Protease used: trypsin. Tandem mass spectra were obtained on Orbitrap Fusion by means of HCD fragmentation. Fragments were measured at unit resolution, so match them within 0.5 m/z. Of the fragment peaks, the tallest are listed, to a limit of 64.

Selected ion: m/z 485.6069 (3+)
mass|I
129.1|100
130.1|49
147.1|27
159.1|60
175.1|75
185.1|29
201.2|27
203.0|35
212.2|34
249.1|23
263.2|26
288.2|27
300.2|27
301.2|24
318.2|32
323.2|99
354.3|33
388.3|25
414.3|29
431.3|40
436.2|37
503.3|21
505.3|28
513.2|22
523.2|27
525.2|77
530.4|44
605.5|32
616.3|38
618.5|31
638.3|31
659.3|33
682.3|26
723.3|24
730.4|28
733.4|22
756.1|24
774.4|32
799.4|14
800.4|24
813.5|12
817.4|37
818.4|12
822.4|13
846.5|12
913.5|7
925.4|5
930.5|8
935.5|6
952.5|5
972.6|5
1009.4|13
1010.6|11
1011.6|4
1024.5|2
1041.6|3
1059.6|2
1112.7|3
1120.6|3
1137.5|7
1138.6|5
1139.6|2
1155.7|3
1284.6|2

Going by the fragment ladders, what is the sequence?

The precursor m/z of 485.6069 at charge 3+ translates to a neutral mass of 1453.799 Da.

y series from the C-terminal end, starting value H2O + H+ (19.018):
y1 147.1: +128.1 = K/Q
y? 318.2: +171.1 = tentatively G + N, order unknown
y? 431.3: +113.1 = L/I
y? 530.4: +99.1 = V
y? 659.3: +128.9 = E
y? 730.4: +71.1 = A
y? 817.4: +87.0 = S
y? 930.5: +113.1 = L/I
y? 1155.7: +225.2 = tentatively K/Q + P, order unknown
Delta mass, final y ion to intact peptide (MH+): 299.1 = tentatively L/I + W, order unknown

The b ions, taken from the N-terminus, build up from a proton (1.007):
b2 203.0: +202.0 = tentatively A + M, or C + V, or D + S, or T + T, order unknown
b? 525.2: +322.2 = an open gap
b? 638.3: +113.1 = L/I
b? 925.4: +287.1 = tentatively M + R, or T + W, order unknown
b? 1024.5: +99.1 = V
b? 1137.5: +113.0 = L/I
Gap from the last b ion to MH+ - H2O: 299.3 = tentatively L/I + W, order unknown

The complement of y 1155.7 lies 97.1 from b 203.0: P

These steps get as far as [202.0]P[225.2]LSAEVL[171.1](K/Q), leaving the gaps open. Each L may be isoleucine.

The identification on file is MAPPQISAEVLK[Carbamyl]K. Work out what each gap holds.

MA accounts for the 202.0 gap (calc. 202.078).
PQ accounts for the 225.2 gap (calc. 225.111).
K[Carbamyl] accounts for the 171.1 gap (calc. 171.101).
Total: 1453.796 Da calculated, 1453.799 Da from the precursor.

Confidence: highly likely, 90%
Interpreted peaks: 129.1 y1-18, 147.1 y1, 175.1 a2, 185.1 b2-18, 203.0 b2, 263.2 b5^2+, 300.2 b3 or y2-18, 318.2 y2, 354.3 b7-18^2+, 414.3 y3-17, 431.3 y3, 513.2 b10^2+ or y4-17, 525.2 b5, 530.4 y4, 638.3 b6, 659.3 y5, 730.4 y6, 800.4 y7-17, 817.4 y7, 818.4 y7 isotope, 913.5 y8-17, 925.4 b9, 930.5 y8, 1024.5 b10, 1041.6 y9-17, 1120.6 b11-17, 1137.5 b11, 1155.7 y10